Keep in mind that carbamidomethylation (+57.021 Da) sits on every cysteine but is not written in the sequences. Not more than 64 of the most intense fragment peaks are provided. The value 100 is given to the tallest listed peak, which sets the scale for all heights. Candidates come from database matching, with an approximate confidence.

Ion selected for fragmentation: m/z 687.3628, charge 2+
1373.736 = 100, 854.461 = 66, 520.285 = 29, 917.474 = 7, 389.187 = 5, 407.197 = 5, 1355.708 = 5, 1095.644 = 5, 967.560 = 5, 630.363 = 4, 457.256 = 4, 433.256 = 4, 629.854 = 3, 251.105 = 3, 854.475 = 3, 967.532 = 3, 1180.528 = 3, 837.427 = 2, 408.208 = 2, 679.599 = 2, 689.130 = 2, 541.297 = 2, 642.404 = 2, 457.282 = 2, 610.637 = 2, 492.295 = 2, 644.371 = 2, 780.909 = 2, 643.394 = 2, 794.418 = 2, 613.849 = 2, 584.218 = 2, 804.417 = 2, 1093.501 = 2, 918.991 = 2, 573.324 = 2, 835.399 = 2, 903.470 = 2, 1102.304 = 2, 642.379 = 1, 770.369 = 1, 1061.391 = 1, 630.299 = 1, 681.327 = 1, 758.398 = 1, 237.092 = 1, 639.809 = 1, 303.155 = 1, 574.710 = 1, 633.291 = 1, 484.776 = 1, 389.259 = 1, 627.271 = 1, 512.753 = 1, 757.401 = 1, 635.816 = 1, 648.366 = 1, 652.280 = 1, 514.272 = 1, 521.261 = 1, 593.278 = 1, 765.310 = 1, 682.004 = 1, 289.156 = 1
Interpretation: DYKIPDGKPANR
Posterior probability: 0.99
Modifications: none | Mass error: +0.8 ppm | Intensity explained: 72% | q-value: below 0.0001 | Residues whose order the peaks leave open: G7-K8, P9-R12
Explained peaks: 251.105 [a2], 389.187 [b3-H2O], 407.197 [b3], 457.256 [y4], 520.285 [b4], 629.854 [y11^2], 642.379 [y6], 757.401 [y7], 837.427 [y8-NH3], 854.461 [y8], 917.474 [b8], 967.532 [y9], 1095.644 [y10], 1373.736 [parent]

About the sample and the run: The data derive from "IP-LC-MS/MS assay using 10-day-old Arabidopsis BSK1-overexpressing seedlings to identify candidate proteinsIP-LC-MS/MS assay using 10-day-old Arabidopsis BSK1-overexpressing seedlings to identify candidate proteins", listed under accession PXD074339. Organism(s): Arabidopsis thaliana. The sample: material: seedlings; time: 10 days; extract: anti-GFP immunoprecipitation. Enzyme: trypsin. Precursors were fragmented using CID; instrument: timsTOF Pro.